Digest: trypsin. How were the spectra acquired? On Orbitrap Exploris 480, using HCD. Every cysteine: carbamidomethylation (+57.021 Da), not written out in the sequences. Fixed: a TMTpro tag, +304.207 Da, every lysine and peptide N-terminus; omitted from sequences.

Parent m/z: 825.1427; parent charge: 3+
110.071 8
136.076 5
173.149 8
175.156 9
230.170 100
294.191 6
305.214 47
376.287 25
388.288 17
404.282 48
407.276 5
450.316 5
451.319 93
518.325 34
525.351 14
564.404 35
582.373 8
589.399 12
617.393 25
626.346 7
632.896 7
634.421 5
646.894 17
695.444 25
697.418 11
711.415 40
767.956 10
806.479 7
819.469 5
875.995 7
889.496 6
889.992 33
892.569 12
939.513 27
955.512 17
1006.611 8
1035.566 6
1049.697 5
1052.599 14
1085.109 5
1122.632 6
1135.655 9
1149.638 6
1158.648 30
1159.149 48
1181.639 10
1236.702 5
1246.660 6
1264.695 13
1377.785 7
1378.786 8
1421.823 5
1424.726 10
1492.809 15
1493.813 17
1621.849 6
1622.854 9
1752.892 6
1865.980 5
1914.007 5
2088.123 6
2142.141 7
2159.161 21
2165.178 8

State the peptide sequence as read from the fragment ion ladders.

The precursor's neutral mass is 2472.406 Da, given m/z 825.1427 and charge 3+.

In the y series, reading runs from the C-terminus and begins at water plus a proton (19.018):
y1 451.319: +432.301 = K(+304.21)
y2 564.404: +113.085 = L/I
y3 695.444: +131.040 = M
y5 939.513: +244.069 = possibly D + E, or M(+15.99) + P
y6 1052.599: +113.086 = L/I
y7 1181.639: +129.040 = E
y9 1424.726: +243.087 = possibly D + Q, or E + N, or G + W
From the last y ion to the whole peptide (MH+): 1048.69 = a gap, not read here

b ladder as read from the N-terminus, with a proton (1.007) as the base:
b1 404.282: +403.275 = V with the terminal +304.21
b2 518.325: +114.043 = N
b3 617.393: +99.068 = V
b4 1049.697: +432.304 = K(+304.21)
b(n) 1421.823: +372.126 = a gap, not read here

So far the sequence reads VNVK[gap 243.087]EL[gap 244.069]MLK, with masses in place of the unread parts. L stands for leucine or isoleucine, which have the same mass.

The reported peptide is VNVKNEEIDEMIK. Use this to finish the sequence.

NE accounts for the 243.087 gap (calc. 243.086).
DE accounts for the 244.069 gap (calc. 244.070).
Whole peptide: calculated 2472.408 Da, measured 2472.406.

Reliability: 99%
Assigned peaks: 451.319: y(1) | 564.404: y(2) | 695.444: y(3) | 939.513: y(5) | 1052.599: y(6) | 1181.639: y(7) | 1424.726: y(9) | 1035.566: y(12)^2+ | 404.282: b(1) | 518.325: b(2) | 617.393: b(3) | 1049.697: b(4) | 525.351: b(4)^2+ | 582.373: b(5)^2+ | 646.894: b(6)^2+ | 1421.823: b(7) | 711.415: b(7)^2+ | 767.956: b(8)^2+ | 889.992: b(10)^2+ | 955.512: b(11)^2+ | 806.479: y(4)-H2O | 376.287: a(1) | 589.399: a(3) | 819.469: prec-NH3^3+ | 305.214: intact tag